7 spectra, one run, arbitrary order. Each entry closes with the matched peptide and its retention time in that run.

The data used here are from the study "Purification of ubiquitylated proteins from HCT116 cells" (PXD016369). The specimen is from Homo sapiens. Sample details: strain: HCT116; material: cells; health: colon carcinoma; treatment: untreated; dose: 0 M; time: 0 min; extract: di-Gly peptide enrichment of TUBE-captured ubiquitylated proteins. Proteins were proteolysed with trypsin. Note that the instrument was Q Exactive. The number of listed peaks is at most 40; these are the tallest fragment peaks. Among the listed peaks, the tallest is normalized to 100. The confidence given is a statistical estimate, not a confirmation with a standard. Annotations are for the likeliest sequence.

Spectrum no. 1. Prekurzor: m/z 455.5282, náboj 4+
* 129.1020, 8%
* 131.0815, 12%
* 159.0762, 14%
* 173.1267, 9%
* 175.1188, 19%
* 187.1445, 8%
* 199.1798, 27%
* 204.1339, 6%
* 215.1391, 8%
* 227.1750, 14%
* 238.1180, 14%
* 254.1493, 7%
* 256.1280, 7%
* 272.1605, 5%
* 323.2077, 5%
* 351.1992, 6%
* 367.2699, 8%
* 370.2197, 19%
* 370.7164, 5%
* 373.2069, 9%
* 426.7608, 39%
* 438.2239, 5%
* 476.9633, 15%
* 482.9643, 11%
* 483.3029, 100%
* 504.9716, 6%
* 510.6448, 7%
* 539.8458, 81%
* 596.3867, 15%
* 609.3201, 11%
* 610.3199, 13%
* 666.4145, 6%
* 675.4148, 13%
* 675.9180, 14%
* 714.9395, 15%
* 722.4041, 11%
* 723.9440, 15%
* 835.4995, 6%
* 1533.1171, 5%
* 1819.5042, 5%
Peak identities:
- y1, 175.1188
- y6^2, 370.2197
- y7^2, 426.7608
- y8^2, 483.3029
- y9^2, 539.8458
- y10^2, 596.3867
- y12^2, 675.4148
- y13^2, 723.9440
- y13^3, 482.9643
- b2, 159.0762
- b3, 272.1605
- b4, 373.2069
- y5-NH3, 609.3201
- y6-NH3, 722.4041
- y12-H2O^2, 666.4145
- y13-H2O^2, 714.9395
- b3-H2O, 254.1493
- b7-H2O, 610.3199
- a2, 131.0815
- internal IT-CO, 187.1445
- internal IL-CO, 199.1798
- internal IT, 215.1391
- internal IL, 227.1750
- internal TPG-H2O, 238.1180
- internal TPG, 256.1280
- y12^2 13C, 675.9180
Sequence: ASITPGTILIILTGRHR
ID confidence: secure, 99%
Retention time: 102.6 min

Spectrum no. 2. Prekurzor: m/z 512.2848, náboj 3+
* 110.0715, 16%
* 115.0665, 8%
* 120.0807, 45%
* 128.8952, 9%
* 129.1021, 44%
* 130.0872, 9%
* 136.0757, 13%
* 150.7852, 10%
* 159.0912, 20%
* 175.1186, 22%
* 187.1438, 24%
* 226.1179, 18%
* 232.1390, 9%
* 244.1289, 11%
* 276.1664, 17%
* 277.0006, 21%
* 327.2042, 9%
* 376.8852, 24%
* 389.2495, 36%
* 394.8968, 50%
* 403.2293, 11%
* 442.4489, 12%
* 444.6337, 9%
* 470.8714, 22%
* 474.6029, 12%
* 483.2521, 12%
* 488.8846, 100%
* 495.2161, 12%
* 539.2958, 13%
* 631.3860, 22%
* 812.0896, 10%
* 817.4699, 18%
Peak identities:
- y1, 175.1186
- y2, 276.1664
- y3, 389.2495
- y4, 631.3860
- y5, 817.4699
- y7^2, 539.2958
- b2, 244.1289
- b2-H2O, 226.1179
- W immonium, 159.0912
Sequence: DKTIIM[Oxidation]WK[GG]LTR
ID confidence: secure, 98%
Retention time: 74.7 min

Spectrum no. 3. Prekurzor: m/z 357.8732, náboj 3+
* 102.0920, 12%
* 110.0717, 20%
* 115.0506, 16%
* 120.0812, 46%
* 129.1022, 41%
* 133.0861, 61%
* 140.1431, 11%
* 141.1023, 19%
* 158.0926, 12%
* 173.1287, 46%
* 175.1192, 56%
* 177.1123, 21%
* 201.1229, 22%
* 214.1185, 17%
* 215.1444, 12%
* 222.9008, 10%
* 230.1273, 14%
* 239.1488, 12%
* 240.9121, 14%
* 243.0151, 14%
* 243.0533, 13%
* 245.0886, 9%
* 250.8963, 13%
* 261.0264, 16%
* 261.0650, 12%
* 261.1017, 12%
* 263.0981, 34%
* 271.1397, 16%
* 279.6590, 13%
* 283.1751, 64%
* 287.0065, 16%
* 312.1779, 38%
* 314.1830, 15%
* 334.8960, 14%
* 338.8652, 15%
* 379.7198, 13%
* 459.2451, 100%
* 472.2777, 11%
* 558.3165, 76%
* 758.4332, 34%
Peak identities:
- y1, 175.1192
- y2, 312.1779
- y3, 459.2451
- y3^2, 230.1273
- y4, 558.3165
- y4^2, 279.6590
- y6, 758.4332
- y6^2, 379.7198
- b2, 314.1830
- y1-NH3, 158.0926
- internal SI-CO, 173.1287
- internal SI, 201.1229
- H immonium, 110.0717
- F immonium, 120.0812
Sequence: AK[GG]SIVFHR
ID confidence: secure, 99%
Retention time: 52.4 min

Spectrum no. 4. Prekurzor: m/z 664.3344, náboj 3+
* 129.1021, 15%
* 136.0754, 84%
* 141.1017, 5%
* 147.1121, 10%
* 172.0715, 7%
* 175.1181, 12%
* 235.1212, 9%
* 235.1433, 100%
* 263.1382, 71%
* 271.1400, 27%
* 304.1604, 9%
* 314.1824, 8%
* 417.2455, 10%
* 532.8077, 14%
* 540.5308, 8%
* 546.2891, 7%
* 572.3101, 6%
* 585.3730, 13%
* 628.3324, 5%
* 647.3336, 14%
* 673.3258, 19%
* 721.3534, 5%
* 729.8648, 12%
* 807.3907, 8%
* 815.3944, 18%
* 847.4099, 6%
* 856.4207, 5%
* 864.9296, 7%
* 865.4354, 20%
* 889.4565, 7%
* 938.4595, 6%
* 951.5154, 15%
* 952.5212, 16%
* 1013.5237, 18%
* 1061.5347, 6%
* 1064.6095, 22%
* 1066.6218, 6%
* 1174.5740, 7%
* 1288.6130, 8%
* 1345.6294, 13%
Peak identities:
- y1, 175.1181
- y2, 304.1604
- y3, 417.2455
- y4, 546.2891
- y5, 647.3336
- y6, 889.4565
- y9, 1174.5740
- y10, 1288.6130
- y11, 1345.6294
- y11^2, 673.3258
- y12^2, 729.8648
- y14^2, 815.3944
- y15^2, 864.9296
- b2, 263.1382
- y12-NH3^2, 721.3534
- y15-NH3^2, 856.4207
- b6-H2O, 628.3324
- a2, 235.1433
- internal GN, 172.0715
- internal VGN, 271.1400
- Y immonium, 136.0754
Sequence: VYVGNLGNNGNK[GG]TELER
ID confidence: secure, 99%
Retention time: 67.0 min

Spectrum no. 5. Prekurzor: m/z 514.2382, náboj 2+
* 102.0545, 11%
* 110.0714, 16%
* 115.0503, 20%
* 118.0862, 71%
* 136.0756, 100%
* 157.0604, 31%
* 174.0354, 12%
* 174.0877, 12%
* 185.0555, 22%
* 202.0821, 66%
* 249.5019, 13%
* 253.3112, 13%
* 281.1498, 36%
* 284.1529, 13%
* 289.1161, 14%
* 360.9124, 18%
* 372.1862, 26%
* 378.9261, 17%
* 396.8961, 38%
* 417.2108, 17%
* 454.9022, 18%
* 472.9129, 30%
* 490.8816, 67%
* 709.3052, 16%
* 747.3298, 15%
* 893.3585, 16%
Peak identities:
- y1, 118.0862
- y2, 281.1498
- b2, 202.0821
- b3, 289.1161
- b6, 747.3298
- b2-NH3, 185.0555
- b7-NH3, 893.3585
- a2, 174.0877
- internal K[GG]E, 372.1862
- internal SSK[GG], 417.2108
- E immonium, 102.0545
- Y immonium, 136.0756
Sequence: SNSSK[GG]EYV
ID confidence: secure, 98%
Retention time: 49.9 min

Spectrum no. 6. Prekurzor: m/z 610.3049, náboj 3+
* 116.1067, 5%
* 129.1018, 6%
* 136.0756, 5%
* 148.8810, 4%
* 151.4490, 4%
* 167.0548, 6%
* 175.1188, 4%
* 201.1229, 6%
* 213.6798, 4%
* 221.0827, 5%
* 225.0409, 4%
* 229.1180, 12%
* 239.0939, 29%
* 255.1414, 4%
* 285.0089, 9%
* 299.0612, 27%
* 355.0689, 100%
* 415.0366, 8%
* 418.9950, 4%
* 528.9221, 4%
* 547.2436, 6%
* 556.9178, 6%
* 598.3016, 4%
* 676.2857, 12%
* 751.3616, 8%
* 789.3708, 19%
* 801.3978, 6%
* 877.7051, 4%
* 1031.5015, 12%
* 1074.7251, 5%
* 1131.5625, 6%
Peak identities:
- y1, 175.1188
- y4, 547.2436
- y5, 676.2857
- y6, 789.3708
- y7, 1031.5015
- y12^2, 751.3616
- b2, 229.1180
- a2, 201.1229
Sequence: LDVGNAEVK[GG]LEEENR
ID confidence: secure, 99%
Retention time: 74.8 min

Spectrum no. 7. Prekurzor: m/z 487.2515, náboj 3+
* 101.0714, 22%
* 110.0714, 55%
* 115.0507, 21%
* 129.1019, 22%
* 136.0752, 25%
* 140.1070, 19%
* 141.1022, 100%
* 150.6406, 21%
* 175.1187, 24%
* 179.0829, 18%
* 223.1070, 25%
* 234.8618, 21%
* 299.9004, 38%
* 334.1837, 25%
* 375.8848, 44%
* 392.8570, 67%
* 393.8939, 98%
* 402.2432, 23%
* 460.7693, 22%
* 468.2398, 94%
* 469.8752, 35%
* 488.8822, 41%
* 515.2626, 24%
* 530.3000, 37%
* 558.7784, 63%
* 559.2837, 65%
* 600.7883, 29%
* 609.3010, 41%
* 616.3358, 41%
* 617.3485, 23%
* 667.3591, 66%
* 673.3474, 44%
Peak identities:
- y1, 175.1187
- y3, 402.2432
- y4, 530.3000
- y5, 667.3591
- y5^2, 334.1837
- y8^2, 515.2626
- y9^2, 558.7784
- y10^2, 609.3010
- y10-NH3^2, 600.7883
- Q immonium, 101.0714
- H immonium, 110.0714
- Y immonium, 136.0752
- y9^2 13C, 559.2837
Sequence: K[GG]TSYAQHQQVR
ID confidence: secure, 99%
Retention time: 42.2 min